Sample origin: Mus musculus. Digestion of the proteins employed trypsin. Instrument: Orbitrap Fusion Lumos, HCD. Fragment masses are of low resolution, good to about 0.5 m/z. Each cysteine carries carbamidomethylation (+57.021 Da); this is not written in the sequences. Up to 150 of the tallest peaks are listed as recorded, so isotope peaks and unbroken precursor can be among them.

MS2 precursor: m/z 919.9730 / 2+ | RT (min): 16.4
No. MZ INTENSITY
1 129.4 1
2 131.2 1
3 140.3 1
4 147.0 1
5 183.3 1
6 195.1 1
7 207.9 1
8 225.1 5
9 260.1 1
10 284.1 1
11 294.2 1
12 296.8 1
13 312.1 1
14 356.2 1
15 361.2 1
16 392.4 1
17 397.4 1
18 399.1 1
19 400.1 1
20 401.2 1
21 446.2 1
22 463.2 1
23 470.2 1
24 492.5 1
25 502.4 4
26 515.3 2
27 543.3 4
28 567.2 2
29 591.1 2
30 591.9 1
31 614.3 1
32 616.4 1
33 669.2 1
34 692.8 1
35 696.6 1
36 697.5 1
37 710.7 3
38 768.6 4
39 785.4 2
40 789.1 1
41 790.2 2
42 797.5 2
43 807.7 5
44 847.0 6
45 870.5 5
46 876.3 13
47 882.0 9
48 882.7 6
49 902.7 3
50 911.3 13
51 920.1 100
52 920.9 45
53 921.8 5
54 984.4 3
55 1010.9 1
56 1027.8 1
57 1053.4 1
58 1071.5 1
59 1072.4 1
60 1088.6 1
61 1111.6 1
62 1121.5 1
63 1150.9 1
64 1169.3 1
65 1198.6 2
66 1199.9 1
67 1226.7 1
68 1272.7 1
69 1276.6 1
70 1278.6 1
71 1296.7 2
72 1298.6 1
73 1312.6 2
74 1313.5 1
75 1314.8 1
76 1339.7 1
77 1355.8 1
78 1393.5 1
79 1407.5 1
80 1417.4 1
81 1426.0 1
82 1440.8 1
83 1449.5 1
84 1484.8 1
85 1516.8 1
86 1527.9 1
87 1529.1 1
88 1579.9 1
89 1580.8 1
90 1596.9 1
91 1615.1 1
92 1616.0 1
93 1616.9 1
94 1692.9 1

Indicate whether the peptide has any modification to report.
None to report.

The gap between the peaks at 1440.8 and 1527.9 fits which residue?
A difference of 87.1 is observed; it matches serine (S), residue mass 87.0.

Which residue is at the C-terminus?
K, lysine.

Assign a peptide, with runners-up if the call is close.
- SHSSQNSQQSPKPSVIK	very high

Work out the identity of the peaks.
147.0 y1, 225.1 b2, 260.1 y2, 284.1 a3, 294.2 b3-H2O, 312.1 b3, 399.1 b4, 446.2 y4, 492.5 y9 2+, 543.3 y5, 591.1 y11-H2O 2+, 768.6 y7, 807.7 y15 2+, 847.0 b16 2+, 876.3 y16 2+, 911.3 prec-H2O 2+, 984.4 b9, 1053.4 b10-H2O, 1071.5 b10, 1072.4 b10 isotope, 1111.6 y10, 1198.6 y11, 1278.6 b12-H2O, 1296.7 b12, 1312.6 y12, 1313.5 y12 isotope, 1393.5 b13, 1440.8 y13, 1527.9 y14, 1529.1 y14 isotope, 1596.9 y15-H2O, 1692.9 b16

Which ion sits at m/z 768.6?
m/z 768.6 corresponds to y7, i.e. the last 7 residues (PKPSVIK), charge 1+.

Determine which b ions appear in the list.
b2, b3, b4, b9, b10, b12, b13 and b16.

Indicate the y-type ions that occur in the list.
y1, y2, y4, y5, y7, y9, y10, y11, y12, y13, y14, y15 and y16.

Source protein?
Protein piccolo (Pclo, Q9QYX7), residues 4765 to 4781.